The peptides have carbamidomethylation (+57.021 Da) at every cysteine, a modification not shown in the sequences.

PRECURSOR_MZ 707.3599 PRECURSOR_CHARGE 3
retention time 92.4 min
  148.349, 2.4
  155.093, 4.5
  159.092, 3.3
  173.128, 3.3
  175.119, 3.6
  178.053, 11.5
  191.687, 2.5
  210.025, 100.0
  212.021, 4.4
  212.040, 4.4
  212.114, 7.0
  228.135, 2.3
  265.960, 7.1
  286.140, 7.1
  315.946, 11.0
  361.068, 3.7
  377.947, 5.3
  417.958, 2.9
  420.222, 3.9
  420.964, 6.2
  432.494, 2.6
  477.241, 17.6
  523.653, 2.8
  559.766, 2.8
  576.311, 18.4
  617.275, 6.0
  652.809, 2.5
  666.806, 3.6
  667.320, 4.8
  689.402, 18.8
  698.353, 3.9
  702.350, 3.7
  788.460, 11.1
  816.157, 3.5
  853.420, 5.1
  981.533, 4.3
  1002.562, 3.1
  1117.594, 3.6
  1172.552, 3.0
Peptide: DAKMDKNSIDDVVLVGGSTR [good, 90%]
Modified residues: none; Formula: C87H150N26O33S; Calculated monoisotopic mass: 2119.0579 Da; Explained intensity: 29%; Bonds covered: 9 of 19; Protein match: Heat shock 70 kDa protein 3 (HSP70-3, O65719); Taxon: Arabidopsis thaliana; Observed mass: 2119.058 Da
Peak identities: 175.119 [y1], 420.222 [y4], 477.241 [y5], 576.311 [y6], 689.402 [y7], 788.460 [y8], 1002.562 [y10], 1117.594 [y11], 559.766 [b10++], 617.275 [b11++], 666.806 [b12++]

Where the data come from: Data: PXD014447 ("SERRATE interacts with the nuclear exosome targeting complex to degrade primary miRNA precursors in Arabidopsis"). Biological source: Arabidopsis thaliana. The protease used was trypsin. Note that the instrument was Q Exactive.